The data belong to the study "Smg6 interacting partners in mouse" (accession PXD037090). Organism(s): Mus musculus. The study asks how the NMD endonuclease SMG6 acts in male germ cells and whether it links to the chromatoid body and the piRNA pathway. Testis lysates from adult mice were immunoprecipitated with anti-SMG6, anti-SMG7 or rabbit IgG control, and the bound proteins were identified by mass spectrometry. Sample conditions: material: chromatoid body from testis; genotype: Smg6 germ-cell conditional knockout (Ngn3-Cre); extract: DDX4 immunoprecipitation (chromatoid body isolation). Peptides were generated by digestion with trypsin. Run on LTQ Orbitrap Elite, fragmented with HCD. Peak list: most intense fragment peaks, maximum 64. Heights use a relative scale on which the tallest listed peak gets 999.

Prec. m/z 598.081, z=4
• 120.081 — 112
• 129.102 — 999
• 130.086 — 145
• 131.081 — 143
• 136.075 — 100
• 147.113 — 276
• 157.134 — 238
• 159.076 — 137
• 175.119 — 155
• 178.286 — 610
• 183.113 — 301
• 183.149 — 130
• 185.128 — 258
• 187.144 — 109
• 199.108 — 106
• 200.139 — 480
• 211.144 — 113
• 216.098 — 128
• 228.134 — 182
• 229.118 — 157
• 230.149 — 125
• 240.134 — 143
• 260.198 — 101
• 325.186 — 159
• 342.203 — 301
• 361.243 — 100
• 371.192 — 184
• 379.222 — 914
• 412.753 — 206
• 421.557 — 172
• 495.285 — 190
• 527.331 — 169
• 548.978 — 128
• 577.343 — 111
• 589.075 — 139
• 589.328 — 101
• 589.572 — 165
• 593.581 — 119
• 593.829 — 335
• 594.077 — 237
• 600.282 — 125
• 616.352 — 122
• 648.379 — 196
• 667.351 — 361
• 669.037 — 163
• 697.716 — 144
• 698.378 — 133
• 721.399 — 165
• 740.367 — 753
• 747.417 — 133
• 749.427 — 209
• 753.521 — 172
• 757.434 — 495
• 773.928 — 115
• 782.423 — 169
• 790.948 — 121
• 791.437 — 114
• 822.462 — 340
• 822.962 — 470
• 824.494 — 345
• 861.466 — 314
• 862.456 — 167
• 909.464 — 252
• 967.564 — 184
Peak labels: 147.11 -> y1 | 260.20 -> y2 | 361.24 -> y3 | 747.42 -> y7 | 861.47 -> y8 | 495.29 -> y9++ | 616.35 -> y11++ | 773.93 -> y14++ | 822.46 -> y15++ | 697.72 -> y19+++ | 721.40 -> y20+++ | 228.13 -> b2 | 129.10 -> y1-H2O | 130.09 -> y1-NH3 | 600.28 -> b6-H2O | 200.14 -> a2 | 593.58 -> precursor-H2O++++ | 593.83 -> precursor-NH3++++ | 594.08 -> precursor-NH3++++ 13C | 822.96 -> y15++ 13C
Best match: QVASMTKPTTIIEKNGDTITIK
Reliability: very strong
Mods: none; Intensity explained: 35%; Backbone bonds with an ion: 11 of 21; Observed mass: 2388.295 Da